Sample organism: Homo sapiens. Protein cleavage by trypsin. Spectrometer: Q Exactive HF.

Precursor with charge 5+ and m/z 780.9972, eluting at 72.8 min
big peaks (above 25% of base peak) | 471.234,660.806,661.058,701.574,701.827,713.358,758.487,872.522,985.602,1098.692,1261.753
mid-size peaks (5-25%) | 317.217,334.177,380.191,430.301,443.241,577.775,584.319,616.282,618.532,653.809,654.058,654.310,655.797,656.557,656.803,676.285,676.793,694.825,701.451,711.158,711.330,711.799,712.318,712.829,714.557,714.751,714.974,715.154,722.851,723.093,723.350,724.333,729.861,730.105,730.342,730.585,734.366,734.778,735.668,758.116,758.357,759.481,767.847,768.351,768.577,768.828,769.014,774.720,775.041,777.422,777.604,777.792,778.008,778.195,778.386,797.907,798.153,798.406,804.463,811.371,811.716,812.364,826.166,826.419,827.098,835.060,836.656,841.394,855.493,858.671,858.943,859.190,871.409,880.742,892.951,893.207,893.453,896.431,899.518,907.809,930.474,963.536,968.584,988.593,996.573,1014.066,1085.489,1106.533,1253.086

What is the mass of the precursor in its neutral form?
3899.950 Da, i.e. (m/z − 1.00728) × 5.

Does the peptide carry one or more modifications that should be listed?
Yes, the following: oxidation on M8 and carbamidomethylation on C14.

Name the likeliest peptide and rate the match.
SFVHLEPM(ox)SHELPC(cam)GHTQTVQAHYILNGGTLLGLK
Match probability: 0.99
Could also be: none in contention

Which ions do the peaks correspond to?
y10 = 985.602; y9 = 872.522; y11 = 1098.692; y8 = 758.487; y12 = 1261.753; b4 = 471.234; b6 = 713.358; b22^3+ = 835.060; b8-CH4SO = 893.453; y3 = 317.217; precursor-NH3^5+ = 777.604; b5 = 584.319; y19^2+ = 1014.066; b21^3+ = 811.371; a4 = 443.241; y4 = 430.301; y30^3+ = 1106.533; y7 = 701.451; b11^2+ = 655.797; b23^3+ = 880.742; y18^2+ = 963.536; y17^2+ = 899.518; b3 = 334.177; y10-NH3 = 968.584; b19^3+ = 735.668; y9-NH3 = 855.493; internal HLE = 380.191

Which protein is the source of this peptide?
Alpha-2-macroglobulin (A2M, P01023), residues 457 to 491.

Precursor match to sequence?
The theoretical m/z is 780.9963, which gives an error of +1.2 ppm.